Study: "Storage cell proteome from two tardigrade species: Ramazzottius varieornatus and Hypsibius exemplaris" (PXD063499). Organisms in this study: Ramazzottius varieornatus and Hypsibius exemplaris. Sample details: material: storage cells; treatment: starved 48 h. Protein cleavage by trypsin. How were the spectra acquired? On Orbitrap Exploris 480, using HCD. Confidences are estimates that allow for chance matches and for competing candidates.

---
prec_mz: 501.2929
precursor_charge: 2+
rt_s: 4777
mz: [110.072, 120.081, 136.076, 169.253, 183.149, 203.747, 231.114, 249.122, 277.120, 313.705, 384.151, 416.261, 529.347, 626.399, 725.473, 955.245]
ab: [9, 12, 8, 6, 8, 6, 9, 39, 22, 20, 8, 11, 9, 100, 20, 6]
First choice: EFVPIQLR
ID confidence: firm
Modifications: none
Chemical formula: C47H76N12O12
Calculated mass: 1000.5706 Da
Explained intensity: 80%
Observed mass: 1000.571 Da
Order not shown by the fragments: E1-F2, Q6-R8
Assigned peaks: y3 at 416.261 | y4 at 529.347 | y5 at 626.399 | y5^2+ at 313.705 | y6 at 725.473 | b2 at 277.120 | a2 at 249.122 | imm. F at 120.081